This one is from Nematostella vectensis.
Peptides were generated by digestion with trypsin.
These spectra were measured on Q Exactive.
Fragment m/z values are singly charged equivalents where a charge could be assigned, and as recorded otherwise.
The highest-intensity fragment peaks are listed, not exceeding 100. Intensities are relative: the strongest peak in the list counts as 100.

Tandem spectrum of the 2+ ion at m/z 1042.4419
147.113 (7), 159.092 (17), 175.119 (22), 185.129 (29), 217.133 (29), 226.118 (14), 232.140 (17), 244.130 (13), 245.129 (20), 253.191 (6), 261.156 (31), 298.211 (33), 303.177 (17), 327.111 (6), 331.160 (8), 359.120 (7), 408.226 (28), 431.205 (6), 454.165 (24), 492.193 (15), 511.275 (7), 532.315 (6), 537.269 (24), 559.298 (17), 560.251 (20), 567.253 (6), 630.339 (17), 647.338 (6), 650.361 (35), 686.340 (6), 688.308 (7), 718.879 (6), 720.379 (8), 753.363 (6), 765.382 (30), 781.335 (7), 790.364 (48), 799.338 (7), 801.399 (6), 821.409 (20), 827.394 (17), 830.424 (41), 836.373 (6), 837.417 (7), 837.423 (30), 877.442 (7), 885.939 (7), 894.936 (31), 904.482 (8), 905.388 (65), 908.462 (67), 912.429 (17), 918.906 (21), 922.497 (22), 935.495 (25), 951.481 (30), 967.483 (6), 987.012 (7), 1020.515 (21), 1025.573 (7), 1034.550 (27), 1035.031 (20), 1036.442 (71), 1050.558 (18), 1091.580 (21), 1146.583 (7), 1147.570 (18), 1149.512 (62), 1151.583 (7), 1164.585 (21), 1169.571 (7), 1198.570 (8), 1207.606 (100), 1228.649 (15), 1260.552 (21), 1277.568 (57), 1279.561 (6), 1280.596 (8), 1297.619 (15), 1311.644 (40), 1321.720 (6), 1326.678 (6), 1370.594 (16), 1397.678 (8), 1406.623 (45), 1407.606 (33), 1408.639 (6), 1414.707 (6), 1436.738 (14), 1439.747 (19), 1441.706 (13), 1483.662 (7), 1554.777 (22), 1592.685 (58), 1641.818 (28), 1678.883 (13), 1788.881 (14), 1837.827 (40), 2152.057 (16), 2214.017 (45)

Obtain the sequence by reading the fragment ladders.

The precursor m/z of 1042.4419 at charge 2+ translates to a neutral mass of 2082.869 Da.

y ladder from the C-terminus, baseline water + proton = 19.018:
y1 175.119: +156.101 = R
y2 232.140: +57.021 = G
y3 303.177: +71.037 = A
y5 559.298: +256.121 = maybe Q + Q
y6 630.339: +71.041 = A
y7 790.364: +160.025 = C(+57.02)
y8 905.388: +115.024 = D
y9 1036.442: +131.054 = M
y10 1149.512: +113.070 = L/I
y11 1277.568: +128.056 = Q
y12 1406.623: +129.055 = E
y13 1592.685: +186.062 = W
Interval from the last y ion to the full peptide (MH+): 491.19 = an unresolved gap

Sequence with mass gaps: <491.19>WEQLMDC(+57.02)A<256.121>AGR. L = Leu or Ile.

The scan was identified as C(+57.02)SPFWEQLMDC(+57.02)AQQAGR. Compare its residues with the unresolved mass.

491.19: C(+57.02)SPF, 491.184 by calculation
256.121: QQ, 256.117 by calculation
The peptide's calculated mass is 2082.871 Da.

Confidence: very high, 99%
Annotated peaks: y1 175.119; y2 232.140; y3 303.177; y5 559.298; y6 630.339; y7 790.364; y8 905.388; y9 1036.442; y10 1149.512; y11 1277.568; y12 1406.623; y13 1592.685; y15^2+ 918.906; b4 492.193; y11-NH3 1260.552; b3-H2O 327.111; int. PFW 431.205; int. PFWE 560.251; int. PFWEQ 688.308; int. PFWEQL 801.399; Imm-W 159.092